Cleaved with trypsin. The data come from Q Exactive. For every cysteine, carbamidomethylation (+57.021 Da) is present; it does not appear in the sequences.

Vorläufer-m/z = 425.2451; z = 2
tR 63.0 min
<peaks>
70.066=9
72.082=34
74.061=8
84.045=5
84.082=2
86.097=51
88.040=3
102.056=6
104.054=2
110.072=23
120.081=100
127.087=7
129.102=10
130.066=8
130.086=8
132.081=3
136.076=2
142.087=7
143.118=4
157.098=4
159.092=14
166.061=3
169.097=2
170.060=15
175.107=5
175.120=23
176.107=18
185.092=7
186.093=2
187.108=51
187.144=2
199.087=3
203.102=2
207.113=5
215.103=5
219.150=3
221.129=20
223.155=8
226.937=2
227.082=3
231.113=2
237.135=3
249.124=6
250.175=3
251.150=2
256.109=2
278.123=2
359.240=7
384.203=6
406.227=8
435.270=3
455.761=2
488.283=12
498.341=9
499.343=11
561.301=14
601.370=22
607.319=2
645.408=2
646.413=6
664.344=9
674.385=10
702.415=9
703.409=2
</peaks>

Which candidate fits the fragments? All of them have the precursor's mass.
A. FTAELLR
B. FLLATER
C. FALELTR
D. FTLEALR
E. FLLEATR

Candidate D: FTLEALR. Totals of matched b and y ions: 4 for A, 2 for B, 2 for C, 6 for D and 2 for E.

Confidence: confident, 98%
Explained peaks: 120.081 -> Imm-F, 86.097 -> Imm-L/I, 175.120 -> y1+, 601.370 -> y5+, 221.129 -> a2+, 488.283 -> y4+, 702.415 -> y6+, 74.061 -> Imm-T, 359.240 -> y3+, 102.056 -> Imm-E, 249.124 -> b2+, 84.045 -> Imm-E-H2O, 231.113 -> b2-H2O+